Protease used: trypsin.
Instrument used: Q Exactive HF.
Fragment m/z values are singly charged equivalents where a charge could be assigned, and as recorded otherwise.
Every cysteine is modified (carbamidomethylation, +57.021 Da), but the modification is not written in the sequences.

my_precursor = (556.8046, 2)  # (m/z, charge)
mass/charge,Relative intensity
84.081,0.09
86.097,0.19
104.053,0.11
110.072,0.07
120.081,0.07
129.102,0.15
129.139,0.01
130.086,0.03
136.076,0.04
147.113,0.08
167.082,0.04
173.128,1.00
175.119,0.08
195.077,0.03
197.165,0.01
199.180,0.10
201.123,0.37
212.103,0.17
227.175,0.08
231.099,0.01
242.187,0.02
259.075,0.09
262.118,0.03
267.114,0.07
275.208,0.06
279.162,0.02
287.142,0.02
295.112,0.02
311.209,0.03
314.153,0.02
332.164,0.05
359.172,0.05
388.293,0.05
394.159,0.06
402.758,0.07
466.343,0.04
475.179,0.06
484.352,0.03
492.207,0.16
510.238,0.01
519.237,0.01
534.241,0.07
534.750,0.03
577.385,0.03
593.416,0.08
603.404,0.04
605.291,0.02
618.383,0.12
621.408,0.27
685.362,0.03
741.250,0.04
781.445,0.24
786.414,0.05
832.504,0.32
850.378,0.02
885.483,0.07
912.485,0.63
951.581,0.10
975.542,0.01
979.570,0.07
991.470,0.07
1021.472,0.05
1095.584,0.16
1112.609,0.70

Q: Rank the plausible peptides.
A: SIMYTELKK 99%

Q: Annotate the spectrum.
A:
| m/z | ion |
|---|---|
| 147.113 | y1 |
| 275.208 | y2 |
| 388.293 | y3 |
| 618.383 | y5 |
| 781.445 | y6 |
| 912.485 | y7 |
| 201.123 | b2 |
| 332.164 | b3 |
| 129.102 | y1-H2O |
| 130.086 | y1-NH3 |
| 314.153 | b3-H2O |
| 173.128 | a2 |
| 1112.609 | prec |
| 231.099 | int. TE |
| 242.187 | int. LK |
| 267.114 | int. MY-CO |
| 295.112 | int. MY |
| 394.159 | int. YTE |
| 84.081 | imm. K-NH3 |
| 86.097 | imm. L/I |
| 104.053 | imm. M |
| 136.076 | imm. Y |

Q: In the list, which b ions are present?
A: b2 and b3.

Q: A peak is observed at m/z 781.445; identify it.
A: The peak at m/z 781.445 is assigned to y6, which represents the last 6 residues (YTELKK), charge 1+.

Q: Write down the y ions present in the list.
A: y1, y2, y3, y5, y6 and y7.

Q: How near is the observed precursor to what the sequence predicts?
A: Against the calculated m/z of 556.8046, the error is -0.1 ppm.